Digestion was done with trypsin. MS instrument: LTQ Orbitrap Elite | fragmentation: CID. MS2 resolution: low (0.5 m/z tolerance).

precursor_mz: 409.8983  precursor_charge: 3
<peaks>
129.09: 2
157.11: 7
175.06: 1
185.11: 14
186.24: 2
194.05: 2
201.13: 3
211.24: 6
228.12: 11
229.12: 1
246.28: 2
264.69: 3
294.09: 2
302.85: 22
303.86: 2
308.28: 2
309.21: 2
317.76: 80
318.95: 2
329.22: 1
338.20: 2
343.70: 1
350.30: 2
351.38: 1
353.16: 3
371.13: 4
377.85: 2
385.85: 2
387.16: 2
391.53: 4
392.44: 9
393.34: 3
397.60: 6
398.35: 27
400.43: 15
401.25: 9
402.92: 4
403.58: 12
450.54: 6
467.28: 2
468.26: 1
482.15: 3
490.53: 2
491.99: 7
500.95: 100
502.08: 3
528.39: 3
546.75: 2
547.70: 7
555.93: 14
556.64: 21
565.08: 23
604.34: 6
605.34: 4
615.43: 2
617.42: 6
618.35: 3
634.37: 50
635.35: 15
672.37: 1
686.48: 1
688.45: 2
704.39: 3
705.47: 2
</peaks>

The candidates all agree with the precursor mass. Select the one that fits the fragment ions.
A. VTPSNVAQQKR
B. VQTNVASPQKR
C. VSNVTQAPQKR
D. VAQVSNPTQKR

Candidate B: VQTNVASPQKR.

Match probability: 99%
Peak assignments: y9++ (500.95), y10++ (565.08), y10-H2O++ (555.93), b2 (228.12), y1-H2O (157.11), y4 (528.39), y5++ (308.28), y5 (615.43)